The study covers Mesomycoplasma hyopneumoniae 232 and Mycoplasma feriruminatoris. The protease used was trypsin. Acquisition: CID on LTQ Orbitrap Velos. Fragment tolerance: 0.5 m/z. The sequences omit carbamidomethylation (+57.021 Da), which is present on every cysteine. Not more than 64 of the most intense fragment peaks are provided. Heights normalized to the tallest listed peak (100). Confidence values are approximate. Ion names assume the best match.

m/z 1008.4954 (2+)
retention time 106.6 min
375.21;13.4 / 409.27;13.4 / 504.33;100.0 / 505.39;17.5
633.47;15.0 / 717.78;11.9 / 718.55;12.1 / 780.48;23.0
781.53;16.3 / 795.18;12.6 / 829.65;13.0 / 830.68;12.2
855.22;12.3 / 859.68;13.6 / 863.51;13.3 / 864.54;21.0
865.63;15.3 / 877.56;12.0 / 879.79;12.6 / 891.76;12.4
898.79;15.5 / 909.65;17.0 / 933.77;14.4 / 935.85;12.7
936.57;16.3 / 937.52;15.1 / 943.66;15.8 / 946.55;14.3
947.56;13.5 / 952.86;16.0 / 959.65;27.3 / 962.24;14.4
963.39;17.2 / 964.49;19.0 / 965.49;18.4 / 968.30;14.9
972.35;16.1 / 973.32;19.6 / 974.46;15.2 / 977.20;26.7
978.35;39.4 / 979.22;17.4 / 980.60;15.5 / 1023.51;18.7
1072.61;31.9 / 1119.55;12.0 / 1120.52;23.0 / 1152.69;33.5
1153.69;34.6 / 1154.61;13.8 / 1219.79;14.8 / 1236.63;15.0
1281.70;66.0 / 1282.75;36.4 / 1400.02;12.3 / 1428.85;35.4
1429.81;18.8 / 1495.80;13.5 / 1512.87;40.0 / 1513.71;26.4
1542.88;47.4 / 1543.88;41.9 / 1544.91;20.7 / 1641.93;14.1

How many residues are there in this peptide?
Residue count: 16.

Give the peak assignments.
* 504.33 = y4
* 633.47 = y5
* 780.48 = y6
* 909.65 = y7
* 1023.51 = y8
* 1152.69 = y9
* 1281.70 = y10
* 1428.85 = y11
* 1542.88 = y12
* 1641.93 = y13
* 375.21 = b3
* 864.54 = b7
* 1236.63 = b10
* 1512.87 = b12
* 718.55 = b6-NH3
* 1495.80 = b12-NH3
* 505.39 = y4 iso1
* 1282.75 = y10 iso1
* 1429.81 = y11 iso1
* 1513.71 = b12 iso1
* 1543.88 = y12 iso1

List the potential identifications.
IFNVNFEENEFEPLFK
Confidence in the match: 0.99

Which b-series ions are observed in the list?
b3, b7, b10 and b12.

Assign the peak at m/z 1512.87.
The ion b12 gives the peak at m/z 1512.87; it corresponds to the first 12 residues (IFNVNFEENEFE), charge 1+.

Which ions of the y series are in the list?
y4, y5, y6, y7, y8, y9, y10, y11, y12 and y13.